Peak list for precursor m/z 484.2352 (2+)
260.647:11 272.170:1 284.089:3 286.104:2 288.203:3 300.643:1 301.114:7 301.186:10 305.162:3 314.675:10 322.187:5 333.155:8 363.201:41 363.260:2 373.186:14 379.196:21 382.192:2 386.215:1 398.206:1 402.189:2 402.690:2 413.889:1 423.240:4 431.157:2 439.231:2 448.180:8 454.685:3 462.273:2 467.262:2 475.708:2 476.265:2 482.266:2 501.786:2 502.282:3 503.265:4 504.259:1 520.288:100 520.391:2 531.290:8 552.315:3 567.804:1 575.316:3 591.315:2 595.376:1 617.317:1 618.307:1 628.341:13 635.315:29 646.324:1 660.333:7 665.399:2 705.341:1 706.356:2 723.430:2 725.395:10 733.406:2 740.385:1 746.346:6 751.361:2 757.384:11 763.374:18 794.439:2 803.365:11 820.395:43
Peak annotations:
- 260.65: y4++
- 301.11: internal-GQD
- 305.16: a3
- 322.19: y2
- 333.16: b3
- 373.19: y6-H2O++
- 382.19: y6++
- 402.19: y7-NH3++
- 423.24: y3
- 431.16: b4-NH3
- 448.18: b4
- 502.28: y4-H2O
- 503.27: y4-NH3
- 520.29: y4
- 635.32: y5
- 746.35: y6-NH3
- 763.37: y6
- 803.37: y7-NH3
- 820.40: y7
Proposed sequence: FGQDPTFR - confident
Mods: none
Elemental formula: C44H62N12O13
Mass error: -0.1 ppm
Matched intensity: 58%
Backbone bonds with an ion: 6 of 7
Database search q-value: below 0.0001
Protein: Non-ribosomal peptide synthetase/polyketide synthase (MXAN_3779, Q1D5W2)
Protein's organism: Myxococcus xanthus

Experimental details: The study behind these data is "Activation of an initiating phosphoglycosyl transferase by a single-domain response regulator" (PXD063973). The biological source of the sample is Myxococcus xanthus DK 1622. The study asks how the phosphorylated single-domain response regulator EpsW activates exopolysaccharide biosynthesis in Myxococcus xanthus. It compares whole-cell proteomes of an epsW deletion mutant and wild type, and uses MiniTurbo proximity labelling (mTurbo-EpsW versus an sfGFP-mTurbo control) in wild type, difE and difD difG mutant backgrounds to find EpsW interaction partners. The peptides result from digestion with trypsin. Peptides were fragmented with HCD and the spectra were recorded on Orbitrap Exploris 480.